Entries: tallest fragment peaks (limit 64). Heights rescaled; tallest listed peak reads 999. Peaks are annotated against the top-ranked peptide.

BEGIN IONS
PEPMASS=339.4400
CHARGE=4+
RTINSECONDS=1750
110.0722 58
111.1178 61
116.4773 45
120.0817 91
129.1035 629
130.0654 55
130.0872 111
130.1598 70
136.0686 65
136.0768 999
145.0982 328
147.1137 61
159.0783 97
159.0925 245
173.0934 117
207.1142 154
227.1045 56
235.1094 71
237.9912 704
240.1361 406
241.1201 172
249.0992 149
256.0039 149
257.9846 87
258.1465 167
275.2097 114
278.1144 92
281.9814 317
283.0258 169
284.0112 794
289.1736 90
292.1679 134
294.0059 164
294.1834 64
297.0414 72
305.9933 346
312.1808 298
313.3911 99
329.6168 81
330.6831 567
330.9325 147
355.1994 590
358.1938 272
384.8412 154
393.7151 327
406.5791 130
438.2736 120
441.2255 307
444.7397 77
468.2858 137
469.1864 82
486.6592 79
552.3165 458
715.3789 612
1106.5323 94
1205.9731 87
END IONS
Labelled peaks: y1 at 147.1137 | y2 at 275.2097 | y3 at 438.2736 | y4 at 552.3165 | y5 at 715.3789 | y5^2+ at 358.1938 | y6^2+ at 393.7151 | b2 at 258.1465 | b3 at 355.1994 | b4 at 468.2858 | y1-H2O at 129.1035 | y1-NH3 at 130.0872 | b2-H2O at 240.1361 | b2-NH3 at 241.1201 | immonium Y at 136.0768
Peptide call: KEPLTAYNYKK
Estimated confidence: highly likely
Modified residues: none
Formula: C63H99N15O18
Precursor mass error: +1.2 ppm
Share of listed intensity explained: 42%
Bond coverage: 9 of 10
From protein: Multiple inositol polyphosphate phosphatase 1 (MINPP1, Q9UNW1)
Residues: 387-397
Protein's organism: Homo sapiens
Observed mass: 1353.731 Da
Residues the ladder does not order: K1-E2

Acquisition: The sample material stems from Homo sapiens. Precursors were fragmented using HCD.